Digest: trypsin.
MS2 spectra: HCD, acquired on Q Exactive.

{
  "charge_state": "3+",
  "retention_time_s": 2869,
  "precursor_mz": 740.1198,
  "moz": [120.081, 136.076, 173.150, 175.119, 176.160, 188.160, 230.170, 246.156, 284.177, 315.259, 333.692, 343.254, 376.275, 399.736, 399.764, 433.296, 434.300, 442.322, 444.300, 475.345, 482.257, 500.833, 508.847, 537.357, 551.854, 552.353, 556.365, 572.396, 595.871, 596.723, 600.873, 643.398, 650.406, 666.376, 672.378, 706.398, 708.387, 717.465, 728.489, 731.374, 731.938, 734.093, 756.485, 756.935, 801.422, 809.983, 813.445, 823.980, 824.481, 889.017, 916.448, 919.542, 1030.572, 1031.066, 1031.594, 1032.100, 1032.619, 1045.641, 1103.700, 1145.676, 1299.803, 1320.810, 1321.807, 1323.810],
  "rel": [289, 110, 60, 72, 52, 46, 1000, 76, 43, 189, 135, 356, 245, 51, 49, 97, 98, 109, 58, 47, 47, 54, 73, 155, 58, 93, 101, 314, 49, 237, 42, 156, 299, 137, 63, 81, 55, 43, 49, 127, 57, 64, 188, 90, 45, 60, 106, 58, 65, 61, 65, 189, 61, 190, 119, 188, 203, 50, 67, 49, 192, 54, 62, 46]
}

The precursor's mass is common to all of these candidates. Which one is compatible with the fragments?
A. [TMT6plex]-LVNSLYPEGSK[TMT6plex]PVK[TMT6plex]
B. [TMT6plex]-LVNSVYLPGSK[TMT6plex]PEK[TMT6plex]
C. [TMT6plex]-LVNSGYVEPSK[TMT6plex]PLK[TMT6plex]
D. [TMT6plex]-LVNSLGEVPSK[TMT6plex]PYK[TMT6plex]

The answer is A. Matched b and y ion counts: 16 for A, 9 for B, 6 for C and 8 for D.

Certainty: 0.99
Ion assignments: [(230.170, "whole tag"), (343.254, "b1"), (572.396, "y3"), (650.406, "y8^2"), (376.275, "y1"), (1299.803, "y8"), (315.259, "a1"), (919.542, "b6"), (756.485, "b5"), (643.398, "b4"), (537.357, "y6^2"), (136.076, "imm. Y"), (442.322, "b2"), (556.365, "b3"), (508.847, "y5^2"), (824.481, "b11^2 13C"), (889.017, "y12^2"), (823.980, "b11^2"), (731.938, "y9^2"), (728.489, "a5"), (475.345, "y2")]